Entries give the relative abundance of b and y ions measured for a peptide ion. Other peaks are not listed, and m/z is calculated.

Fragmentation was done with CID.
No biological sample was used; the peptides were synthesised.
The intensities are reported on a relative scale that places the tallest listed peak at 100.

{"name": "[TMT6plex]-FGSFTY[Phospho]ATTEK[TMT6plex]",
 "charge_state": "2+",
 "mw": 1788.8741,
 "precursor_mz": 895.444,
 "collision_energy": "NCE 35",
 "masses": [376.276, 1414.613, 1122.528, 1413.650, 521.292, 377.239, 778.451, 606.366, 668.361, 1269.597, 434.260, 707.414, 505.318, 769.408, 1083.475, 1356.629, 1021.480, 1012.438, 1184.523, 1285.570, 561.768, 635.302, 389.729, 511.244],
 "heights": [100, 91, 70, 61, 59, 57, 54, 51, 49, 49, 47, 46, 45, 45, 28, 27, 23, 19, 14, 5, 2, 2, 1, 1],
 "label": ["y1", "b10", "y7", "y10", "b3", "b1", "y5", "y3", "b4", "y8", "b2", "y4", "y2", "b5", "b7", "y9", "y6", "b6", "b8", "b9", "y7 2+", "y8 2+", "y5 2+", "y6 2+"]}

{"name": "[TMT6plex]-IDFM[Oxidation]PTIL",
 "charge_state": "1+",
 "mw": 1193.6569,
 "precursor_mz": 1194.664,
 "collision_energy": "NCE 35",
 "masses": [1063.570, 752.385, 458.281, 605.350, 950.485, 343.254, 443.286, 590.322, 849.438, 852.417],
 "heights": [100, 61, 39, 35, 19, 2, 2, 2, 2, 2],
 "label": ["b7", "b4", "b2", "b3", "b6", "b1", "y4", "y5", "b5", "y7"]}

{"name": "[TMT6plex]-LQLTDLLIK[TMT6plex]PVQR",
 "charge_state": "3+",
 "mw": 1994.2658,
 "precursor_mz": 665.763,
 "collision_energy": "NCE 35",
 "masses": [598.408, 748.994, 800.472, 911.084, 499.299, 827.017, 856.557, 913.556, 343.254, 471.313, 485.324, 847.055, 1026.640, 969.641, 584.397, 541.866, 706.445, 655.922, 762.987, 428.782, 685.445, 1139.724, 1082.725, 402.246, 303.178, 1195.809],
 "heights": [100, 76, 74, 39, 29, 23, 15, 14, 12, 12, 12, 12, 12, 11, 10, 8, 7, 6, 6, 4, 4, 4, 3, 2, 1, 1],
 "label": ["y8 2+", "b9 2+", "b5", "b12 2+", "y4", "y12 2+", "y5", "b6", "b1", "b2", "y6 2+", "b11 2+", "b7", "y6", "b3", "y7 2+", "y10 2+", "y9 2+", "y11 2+", "y5 2+", "b4", "b8", "y7", "y3", "y2", "y8"]}

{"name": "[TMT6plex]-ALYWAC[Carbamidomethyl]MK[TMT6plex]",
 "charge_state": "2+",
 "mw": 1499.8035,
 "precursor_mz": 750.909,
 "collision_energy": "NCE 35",
 "masses": [924.463, 577.355, 738.384, 1087.527, 414.291, 667.347, 834.471, 1200.611, 763.434, 301.207, 376.276, 507.316, 994.502, 1125.542, 600.809],
 "heights": [100, 82, 81, 76, 67, 64, 50, 47, 38, 37, 32, 18, 18, 16, 1],
 "label": ["y5", "b3", "y4", "y6", "b2", "y3", "b5", "y7", "b4", "b1", "y1", "y2", "b6", "b7", "y7 2+"]}

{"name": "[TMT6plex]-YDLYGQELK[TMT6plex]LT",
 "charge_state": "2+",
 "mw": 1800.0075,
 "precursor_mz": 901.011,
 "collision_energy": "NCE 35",
 "masses": [841.429, 784.408, 508.260, 1293.762, 1017.614, 1180.677, 621.345, 703.492, 1098.531, 1408.788, 590.407, 832.534, 1211.615, 969.488, 393.234, 509.311, 704.898, 960.593, 647.384],
 "heights": [100, 87, 47, 31, 22, 18, 15, 14, 14, 11, 9, 8, 8, 6, 5, 5, 4, 4, 2],
 "label": ["b5", "b4", "b2", "y9", "y7", "y8", "b3", "y4", "b7", "y10", "y3", "y5", "b8", "b6", "b1", "y7 2+", "y10 2+", "y6", "y9 2+"]}

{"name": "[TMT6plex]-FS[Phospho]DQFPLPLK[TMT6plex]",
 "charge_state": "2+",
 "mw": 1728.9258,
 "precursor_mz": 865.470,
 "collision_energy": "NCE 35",
 "masses": [796.549, 586.413, 934.391, 659.264, 1071.676, 943.618, 1144.528, 376.276, 787.323, 1186.703, 377.239, 489.360, 1354.665, 544.237, 699.497, 1353.702, 1241.581, 472.313],
 "heights": [100, 70, 55, 35, 35, 31, 31, 26, 20, 20, 11, 11, 11, 4, 4, 3, 2, 1],
 "label": ["y5", "y3", "b5", "b3", "y7", "y6", "b7", "y1", "b4", "y8", "b1", "y2", "b9", "b2", "y4", "y9", "b8", "y6 2+"]}

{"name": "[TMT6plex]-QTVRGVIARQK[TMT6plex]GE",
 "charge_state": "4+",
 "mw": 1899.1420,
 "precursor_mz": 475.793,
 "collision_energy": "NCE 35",
 "masses": [593.859, 459.276, 515.814, 404.258, 492.314, 527.832, 562.340, 585.037, 357.727, 435.772, 358.229, 558.345, 605.883, 565.348, 514.981, 690.398, 377.235, 386.237, 423.753, 446.944, 448.275, 481.298, 344.212, 566.030, 669.912, 671.909, 205.082, 345.703, 396.242],
 "heights": [100, 79, 54, 40, 38, 27, 27, 27, 25, 25, 21, 19, 17, 15, 12, 12, 8, 8, 8, 8, 8, 8, 6, 6, 6, 6, 4, 2, 2],
 "label": ["y9 2+", "b2", "y7 2+", "b9 3+", "b7 2+", "b8 2+", "y3", "b12 3+", "b4 2+", "b6 2+", "b1", "b3", "b9 2+", "y8 2+", "y12 3+", "y4", "y8 3+", "b5 2+", "y5 2+", "b10 3+", "y10 3+", "y11 3+", "y7 3+", "b11 3+", "b10 2+", "y10 2+", "y2", "y4 2+", "y9 3+"]}

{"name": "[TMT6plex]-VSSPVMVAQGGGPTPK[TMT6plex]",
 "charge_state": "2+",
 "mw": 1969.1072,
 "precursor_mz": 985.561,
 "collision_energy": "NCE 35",
 "masses": [473.328, 1041.589, 929.533, 830.464, 842.493, 699.424, 1128.628, 1467.819, 1497.793, 671.429, 1271.698, 503.303, 1000.570, 1140.657, 785.472, 1299.693, 728.450, 1641.883, 1242.671, 416.271, 1185.650, 329.239, 970.552, 1554.851, 376.276, 485.780, 570.832, 1370.766, 574.376, 600.355, 734.413, 821.445, 1396.746, 1594.846],
 "heights": [100, 69, 64, 59, 59, 35, 35, 35, 35, 31, 29, 28, 26, 25, 20, 20, 19, 19, 16, 14, 13, 11, 10, 9, 8, 7, 3, 3, 2, 2, 2, 1, 1, 1],
 "label": ["y2", "y9", "b7", "b6", "y7", "b5", "b9", "y13", "b14", "y4", "y11", "b3", "b8", "y10", "y6", "b12", "y5", "y15", "b11", "b2", "b10", "b1", "y8", "y14", "y1", "y8 2+", "y10 2+", "y12", "y3", "b4", "y13 2+", "y15 2+", "b13", "b15"]}

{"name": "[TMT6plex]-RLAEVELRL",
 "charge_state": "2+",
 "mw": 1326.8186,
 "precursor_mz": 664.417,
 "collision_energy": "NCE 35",
 "masses": [927.546, 401.287, 598.869, 288.203, 699.435, 629.398, 942.562, 464.277, 386.271, 520.819, 1040.630, 829.478, 570.393, 798.503, 350.221, 530.330, 499.355, 399.755, 471.785, 758.441],
 "heights": [100, 79, 56, 30, 28, 27, 20, 11, 9, 9, 8, 7, 6, 6, 3, 3, 2, 1, 1, 1],
 "label": ["b6", "y3", "b8 2+", "y2", "b4", "y5", "y8", "b6 2+", "b1", "b7 2+", "b7", "y7", "b3", "b5", "b4 2+", "y4", "b2", "b5 2+", "y8 2+", "y6"]}

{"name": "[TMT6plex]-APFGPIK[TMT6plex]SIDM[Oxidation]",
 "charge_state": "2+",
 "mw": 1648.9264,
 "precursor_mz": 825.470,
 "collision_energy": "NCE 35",
 "masses": [742.948, 1349.734, 675.370, 301.207, 585.376, 685.434, 628.892, 602.350, 545.328, 1048.591, 1105.612, 812.487, 838.454, 553.310, 1252.681],
 "heights": [100, 19, 18, 17, 12, 12, 8, 5, 4, 4, 4, 2, 2, 1, 1],
 "label": ["b10 2+", "y10", "y10 2+", "b1", "b7 2+", "b9 2+", "b8 2+", "b4", "b3", "y7", "y8", "b6", "y5", "y8 2+", "y9"]}

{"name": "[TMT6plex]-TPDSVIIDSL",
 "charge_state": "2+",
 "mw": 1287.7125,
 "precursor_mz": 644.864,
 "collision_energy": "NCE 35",
 "masses": [842.482, 955.566, 729.398, 447.245, 630.330, 1070.593, 560.329, 334.161, 219.134, 331.218, 543.298, 958.509, 659.397],
 "heights": [100, 79, 48, 30, 29, 29, 25, 20, 11, 5, 5, 5, 4],
 "label": ["b6", "b7", "b5", "y4", "b4", "b8", "y5", "y3", "y2", "b1", "b3", "y9", "y6"]}

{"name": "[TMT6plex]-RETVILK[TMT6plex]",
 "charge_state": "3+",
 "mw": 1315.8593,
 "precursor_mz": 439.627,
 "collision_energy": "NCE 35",
 "masses": [489.360, 376.276, 414.761, 602.444, 358.219, 308.684, 471.303, 258.161, 715.430, 701.512, 828.514, 193.639, 515.314, 802.560, 245.184, 386.271, 616.362, 941.598, 188.642, 301.726, 931.603],
 "heights": [100, 85, 35, 35, 24, 21, 16, 13, 11, 9, 9, 8, 8, 8, 4, 4, 3, 3, 2, 2, 1],
 "label": ["y2", "y1", "b5 2+", "y3", "b4 2+", "b3 2+", "b6 2+", "b2 2+", "b4", "y4", "b5", "b1 2+", "b2", "y5", "y2 2+", "b1", "b3", "b6", "y1 2+", "y3 2+", "y6"]}

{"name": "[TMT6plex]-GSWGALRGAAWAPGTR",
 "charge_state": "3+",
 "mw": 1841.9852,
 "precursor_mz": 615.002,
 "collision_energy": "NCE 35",
 "masses": [707.383, 671.865, 688.362, 886.453, 479.277, 834.944, 430.241, 687.357, 784.420, 578.323, 501.278, 758.394, 801.446, 735.392, 642.352, 560.303, 829.432, 543.306, 778.908, 507.788, 374.224, 521.781, 617.324, 175.119, 215.624, 287.192, 344.182, 755.909, 1156.642, 276.167, 333.188, 415.219, 443.730, 1413.759],
 "heights": [100, 56, 34, 33, 28, 28, 24, 24, 22, 19, 17, 16, 13, 12, 9, 8, 8, 7, 6, 5, 4, 4, 3, 2, 2, 2, 2, 2, 2, 1, 1, 1, 1, 1],
 "label": ["b12 2+", "b11 2+", "b5", "y9", "b7 2+", "b15 2+", "y4", "y6", "b14 2+", "y11 2+", "y5", "y7", "b6", "y14 2+", "y13 2+", "b3", "y8", "b9 2+", "y15 2+", "b8 2+", "b2", "y10 2+", "b4", "y1", "y4 2+", "b1", "y6 2+", "b13 2+", "b10", "y2", "y3", "y8 2+", "y9 2+", "b12"]}